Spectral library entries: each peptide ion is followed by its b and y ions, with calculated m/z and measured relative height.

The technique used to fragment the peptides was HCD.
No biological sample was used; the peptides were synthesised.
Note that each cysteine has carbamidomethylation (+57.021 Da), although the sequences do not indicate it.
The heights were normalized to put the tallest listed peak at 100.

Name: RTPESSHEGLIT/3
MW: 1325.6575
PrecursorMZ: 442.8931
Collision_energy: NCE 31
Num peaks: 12
120.066 26 y1
233.150 1 y2
258.156 1 b2
398.191 16 b7^2+
462.712 30 b8^2+
484.251 3 b4
491.223 100 b9^2+
547.765 10 b10^2+
571.283 2 b5
658.315 13 b6
795.374 4 b7
981.438 2 b9

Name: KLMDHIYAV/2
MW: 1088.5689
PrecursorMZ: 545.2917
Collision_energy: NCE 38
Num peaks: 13
118.086 15 y1
189.123 18 y2
242.186 3 b2
313.160 22 b5^2+
352.187 2 y3
369.702 6 b6^2+
373.227 4 b3
451.234 3 b7^2+
488.254 14 b4
625.313 100 b5
738.397 29 b6
901.460 3 b7
961.481 1 y8

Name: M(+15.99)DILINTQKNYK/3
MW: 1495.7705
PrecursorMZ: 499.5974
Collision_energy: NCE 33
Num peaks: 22
147.113 34 y1
263.070 41 b2
276.661 2 y4^2+
310.176 16 y2
340.690 1 y5^2+
376.154 38 b3
391.214 17 y6^2+
424.219 26 y3
448.235 51 y7^2+
489.238 13 b4
504.777 77 y8^2+
552.314 38 y4
561.319 100 y9^2+
602.322 4 b5
617.861 20 y10^2+
675.375 13 y11^2+
680.373 38 y5
716.365 1 b6
781.420 30 y6
895.463 53 y7
1008.547 19 y8
1121.631 5 y9

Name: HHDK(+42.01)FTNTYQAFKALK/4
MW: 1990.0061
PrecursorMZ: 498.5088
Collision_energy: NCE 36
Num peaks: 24
147.113 32 y1
260.197 15 y2
275.125 50 b2
280.632 46 b4^2+
331.234 27 y3
354.167 7 b5^2+
390.152 20 b3
396.181 7 b9^3+
404.690 10 b6^2+
459.329 17 y4
461.712 10 b7^2+
484.782 9 y8^2+
512.236 16 b8^2+
535.306 7 y9^2+
560.258 100 b4
592.327 6 y10^2+
606.397 25 y5
677.434 50 y6
707.326 29 b5
805.493 29 y7
808.374 9 b6
922.417 10 b7
968.556 19 y8
1069.604 8 y9

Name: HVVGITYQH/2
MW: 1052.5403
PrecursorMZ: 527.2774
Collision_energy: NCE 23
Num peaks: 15
156.077 49 y1
237.135 100 b2
284.135 7 y2
336.203 16 b3
393.224 3 b4
447.199 5 y3
506.309 9 b5
548.246 10 y4
607.356 5 b6
661.330 2 y5
718.352 17 y6
770.420 4 b7
817.420 71 y7
898.478 22 b8
916.489 11 y8

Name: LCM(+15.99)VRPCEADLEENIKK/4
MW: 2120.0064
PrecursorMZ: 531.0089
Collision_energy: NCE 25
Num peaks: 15
147.113 7 y1
274.122 27 b2
316.192 7 y5^2+
338.667 7 b5^2+
437.256 20 y7^2+
502.335 7 y4
534.603 13 y13^3+
567.626 20 y14^3+
616.638 80 y15^3+
624.762 53 b10^2+
631.377 20 y5
669.981 100 y16^3+
681.304 13 b11^2+
723.351 13 y12^2+
760.420 13 y6

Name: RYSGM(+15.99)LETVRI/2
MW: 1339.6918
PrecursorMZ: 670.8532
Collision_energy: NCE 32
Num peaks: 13
132.102 25 y1
288.203 25 y2
387.271 25 y3
464.225 25 b4
488.319 100 y4
605.306 88 b10^2+
611.261 38 b5
724.345 50 b6
730.446 50 y6
853.387 88 b7
954.435 50 b8
1053.503 38 b9
1184.598 25 y10

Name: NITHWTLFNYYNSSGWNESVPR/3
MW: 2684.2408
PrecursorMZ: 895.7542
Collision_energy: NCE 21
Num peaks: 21
272.172 100 y2
371.240 14 y3
458.272 14 y4
564.285 14 b9^2+
587.315 10 y5
645.817 24 b10^2+
698.318 10 y12^2+
701.358 24 y6
727.349 10 b11^2+
784.370 5 b12^2+
827.886 14 b13^2+
887.437 38 y7
944.458 29 y8
1013.520 14 b8
1031.490 24 y9
1118.522 24 y10
1127.563 19 b9
1232.565 24 y11
1290.627 14 b10
1395.629 10 y12
1453.690 10 b11

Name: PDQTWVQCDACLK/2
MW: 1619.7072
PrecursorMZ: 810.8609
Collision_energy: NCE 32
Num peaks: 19
147.113 17 y1
213.087 55 b2
260.197 21 y2
341.146 89 b3
420.228 36 y3
442.193 38 b4
491.265 48 y4
606.292 24 y5
628.273 22 b5
727.341 12 b6
766.322 62 y6
855.400 4 b7
894.381 80 y7
993.449 100 y8
1130.457 2 b9
1179.529 70 y9
1280.576 41 y10
1408.635 5 y11
1523.662 11 y12

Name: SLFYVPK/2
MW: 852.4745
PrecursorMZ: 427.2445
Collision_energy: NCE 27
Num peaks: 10
147.113 4 y1
201.123 29 b2
244.166 100 y2
327.186 7 y5^2+
343.234 17 y3
348.192 4 b3
383.729 2 y6^2+
506.297 17 y4
653.366 71 y5
766.450 1 y6